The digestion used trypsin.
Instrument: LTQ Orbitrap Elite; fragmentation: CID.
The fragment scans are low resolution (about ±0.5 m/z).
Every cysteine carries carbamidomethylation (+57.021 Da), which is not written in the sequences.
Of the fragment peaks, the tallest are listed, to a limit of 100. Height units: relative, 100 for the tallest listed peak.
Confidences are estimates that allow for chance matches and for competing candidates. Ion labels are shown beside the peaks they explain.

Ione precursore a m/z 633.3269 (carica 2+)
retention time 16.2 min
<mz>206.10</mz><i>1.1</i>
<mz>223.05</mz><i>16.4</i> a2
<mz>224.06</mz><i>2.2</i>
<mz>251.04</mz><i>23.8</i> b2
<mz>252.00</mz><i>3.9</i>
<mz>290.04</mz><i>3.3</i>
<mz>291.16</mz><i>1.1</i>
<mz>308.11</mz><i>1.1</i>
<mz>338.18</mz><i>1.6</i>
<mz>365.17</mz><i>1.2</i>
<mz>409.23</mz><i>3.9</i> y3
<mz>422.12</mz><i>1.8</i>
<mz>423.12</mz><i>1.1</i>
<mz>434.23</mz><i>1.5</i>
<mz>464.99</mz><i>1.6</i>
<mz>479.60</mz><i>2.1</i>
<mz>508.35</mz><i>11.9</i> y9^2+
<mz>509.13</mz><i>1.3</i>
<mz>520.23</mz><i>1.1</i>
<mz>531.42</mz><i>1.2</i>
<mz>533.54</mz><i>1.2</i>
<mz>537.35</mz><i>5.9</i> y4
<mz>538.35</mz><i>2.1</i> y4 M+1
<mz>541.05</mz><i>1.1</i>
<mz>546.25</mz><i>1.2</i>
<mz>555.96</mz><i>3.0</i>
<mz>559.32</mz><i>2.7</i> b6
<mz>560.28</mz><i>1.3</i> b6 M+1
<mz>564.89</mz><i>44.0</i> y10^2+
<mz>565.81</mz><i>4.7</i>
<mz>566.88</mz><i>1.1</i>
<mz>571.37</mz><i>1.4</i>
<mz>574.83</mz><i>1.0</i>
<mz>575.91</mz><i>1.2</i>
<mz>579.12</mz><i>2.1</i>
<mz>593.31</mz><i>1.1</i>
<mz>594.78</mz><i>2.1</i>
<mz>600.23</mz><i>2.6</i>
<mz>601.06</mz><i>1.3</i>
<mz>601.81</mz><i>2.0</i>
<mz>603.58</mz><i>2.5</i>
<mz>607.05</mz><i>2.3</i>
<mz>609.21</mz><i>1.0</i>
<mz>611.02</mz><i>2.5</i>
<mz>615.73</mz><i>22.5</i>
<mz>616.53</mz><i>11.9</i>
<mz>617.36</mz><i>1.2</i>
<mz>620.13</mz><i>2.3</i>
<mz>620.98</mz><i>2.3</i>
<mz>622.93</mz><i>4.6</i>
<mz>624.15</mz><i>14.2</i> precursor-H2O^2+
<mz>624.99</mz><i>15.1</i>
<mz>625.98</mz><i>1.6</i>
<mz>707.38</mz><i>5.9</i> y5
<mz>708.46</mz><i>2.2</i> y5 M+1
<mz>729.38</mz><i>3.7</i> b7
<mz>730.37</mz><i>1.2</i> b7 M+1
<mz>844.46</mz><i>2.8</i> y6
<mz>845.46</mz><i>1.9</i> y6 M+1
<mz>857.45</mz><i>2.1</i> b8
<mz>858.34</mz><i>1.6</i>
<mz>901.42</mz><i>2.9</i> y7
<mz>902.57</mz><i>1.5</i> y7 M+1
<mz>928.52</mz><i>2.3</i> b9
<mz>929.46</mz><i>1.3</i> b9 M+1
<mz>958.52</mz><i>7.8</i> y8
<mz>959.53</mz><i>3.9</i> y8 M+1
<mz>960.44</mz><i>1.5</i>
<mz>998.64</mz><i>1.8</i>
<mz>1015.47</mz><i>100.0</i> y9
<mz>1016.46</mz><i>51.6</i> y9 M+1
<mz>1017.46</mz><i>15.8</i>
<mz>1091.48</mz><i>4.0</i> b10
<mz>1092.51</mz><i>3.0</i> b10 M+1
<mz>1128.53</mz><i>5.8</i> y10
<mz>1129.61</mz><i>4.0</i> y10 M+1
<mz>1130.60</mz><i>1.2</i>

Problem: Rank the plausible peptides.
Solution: HIGGGHK[Acetyl]QAYR (prob. 99%)

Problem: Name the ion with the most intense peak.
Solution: The m/z 1015.47 peak is y9, meaning the last 9 residues (GGGHKQAYR), charge 1+.

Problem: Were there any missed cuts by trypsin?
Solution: No.

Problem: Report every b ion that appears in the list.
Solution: b2, b6, b7, b8, b9 and b10.